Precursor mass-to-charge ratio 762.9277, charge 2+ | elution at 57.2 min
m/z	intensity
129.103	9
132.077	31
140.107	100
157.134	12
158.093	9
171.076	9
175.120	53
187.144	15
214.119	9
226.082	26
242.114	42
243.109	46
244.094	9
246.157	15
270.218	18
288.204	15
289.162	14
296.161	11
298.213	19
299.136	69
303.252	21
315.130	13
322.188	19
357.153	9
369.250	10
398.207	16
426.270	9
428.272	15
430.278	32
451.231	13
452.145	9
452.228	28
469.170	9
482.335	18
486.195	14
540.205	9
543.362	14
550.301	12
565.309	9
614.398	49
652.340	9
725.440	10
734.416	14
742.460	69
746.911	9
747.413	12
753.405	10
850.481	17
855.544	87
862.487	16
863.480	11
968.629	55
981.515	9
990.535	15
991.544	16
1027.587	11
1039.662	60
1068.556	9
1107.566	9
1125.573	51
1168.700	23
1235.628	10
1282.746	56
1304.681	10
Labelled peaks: {"175.120": "y1 +R", "246.157": "y2 +A", "430.278": "y3 +K(+56.03)", "543.362": "y4 +I", "614.398": "y5 +A", "742.460": "y6 +Q", "855.544": "y7 +L", "428.272": "y7²⁺", "968.629": "y8 +L", "1039.662": "y9 +A", "1168.700": "y10 +E", "1282.746": "y11 +N", "243.109": "b2 +NQ", "357.153": "b3 +N", "486.195": "b4 +E", "158.093": "y1-NH3", "725.440": "y6-NH3", "226.082": "b2-NH3", "469.170": "b4-NH3", "540.205": "b5-NH3", "244.094": "internal NE", "270.218": "internal IK(+56.03)-CO", "298.213": "internal IK(+56.03)", "315.130": "internal NEA", "369.250": "internal AIK(+56.03)", "426.270": "internal ALLQ"}
Shortlist:
- NQNEALLQAIK(+56.03)AR - 90%
Calculated monoisotopic mass: 1523.8420 Da
Precursor mass error: -0.7 ppm
Intensity explained: 51%
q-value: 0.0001
Stretches of unproven order: N1-Q2

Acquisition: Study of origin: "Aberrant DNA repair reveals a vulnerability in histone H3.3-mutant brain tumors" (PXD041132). Biological source: Homo sapiens. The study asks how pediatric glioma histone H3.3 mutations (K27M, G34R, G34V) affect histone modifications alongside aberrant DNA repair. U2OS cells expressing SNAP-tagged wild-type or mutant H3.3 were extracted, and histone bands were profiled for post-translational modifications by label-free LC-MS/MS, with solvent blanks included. Sample conditions: strain: U2OS; material: cells (histone gel bands from total extract). Proteins were proteolysed with trypsin. Instrument: Q Exactive HF, HCD.